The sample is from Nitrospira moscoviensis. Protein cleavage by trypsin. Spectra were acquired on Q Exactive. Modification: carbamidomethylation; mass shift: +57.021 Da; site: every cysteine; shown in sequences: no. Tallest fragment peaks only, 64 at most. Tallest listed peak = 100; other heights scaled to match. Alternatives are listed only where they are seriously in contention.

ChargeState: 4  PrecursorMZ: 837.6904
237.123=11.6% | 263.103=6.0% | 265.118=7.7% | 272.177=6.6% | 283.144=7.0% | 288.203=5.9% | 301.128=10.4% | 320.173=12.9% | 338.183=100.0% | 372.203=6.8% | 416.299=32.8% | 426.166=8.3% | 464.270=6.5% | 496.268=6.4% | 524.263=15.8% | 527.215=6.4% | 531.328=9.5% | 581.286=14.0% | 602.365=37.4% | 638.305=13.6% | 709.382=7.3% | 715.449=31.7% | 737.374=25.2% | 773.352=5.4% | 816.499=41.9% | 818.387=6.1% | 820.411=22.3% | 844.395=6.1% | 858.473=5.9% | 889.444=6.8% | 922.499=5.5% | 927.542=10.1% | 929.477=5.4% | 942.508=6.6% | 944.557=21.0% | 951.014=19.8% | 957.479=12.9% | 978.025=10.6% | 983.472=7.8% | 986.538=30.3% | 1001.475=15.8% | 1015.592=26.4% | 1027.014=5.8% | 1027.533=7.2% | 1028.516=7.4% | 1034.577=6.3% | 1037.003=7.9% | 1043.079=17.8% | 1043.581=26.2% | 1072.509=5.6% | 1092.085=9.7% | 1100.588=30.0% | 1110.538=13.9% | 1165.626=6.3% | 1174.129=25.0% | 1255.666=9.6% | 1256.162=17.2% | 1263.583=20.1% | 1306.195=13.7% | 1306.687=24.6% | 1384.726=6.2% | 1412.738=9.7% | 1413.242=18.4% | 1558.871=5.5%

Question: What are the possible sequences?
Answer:
1. SHLWGGVTYFDIAGERPGEFIAQTLADRLK - 99%

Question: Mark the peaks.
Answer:
int(TY-28)	237.123
int(FD)	263.103
int(TY)	265.118
int(WGG)	301.128
b3-18	320.173
b3	338.183
y3	416.299
int(YFD)	426.166
y8-17^2	464.270
a4	496.268
b4	524.263
int(TYFD)	527.215
y4	531.328
b5	581.286
y5	602.365
b6	638.305
a7	709.382
y6	715.449
b7	737.374
y7	816.499
b8-18	820.411
y16^2	922.499
y17-17^2	942.508
y8	944.557
y17^2	951.014
y18-17^2	978.025
b9-18	983.472
y18^2	986.538
b9	1001.475
y9	1015.592
y19-17^2	1034.577
b19^2	1037.003
y19^2	1043.079
y19^2 13C	1043.581
y20-17^2	1092.085
y20^2	1100.588
b20^2	1110.538
y21-17^2	1165.626
y21^2	1174.129
y22^2	1255.666
y22^2 13C	1256.162
b11	1263.583
y23^2	1306.195
y23^2 13C	1306.687
y26^2	1412.738
y26^2 13C	1413.242
y14	1558.871

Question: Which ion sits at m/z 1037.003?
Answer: The annotation at m/z 1037.003 is b19^2, which stands for the first 19 residues (SHLWGGVTYFDIAGERPGE), charge 2+.

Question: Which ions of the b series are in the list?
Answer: b3, b4, b5, b6, b7, b9, b11, b19 and b20.

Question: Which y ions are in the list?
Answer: y3, y4, y5, y6, y7, y8, y9, y14, y16, y17, y18, y19, y20, y21, y22, y23 and y26.

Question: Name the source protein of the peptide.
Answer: Lipoprotein (NITMOv2_0584, A0A0K2G7W4), residues 68 to 97.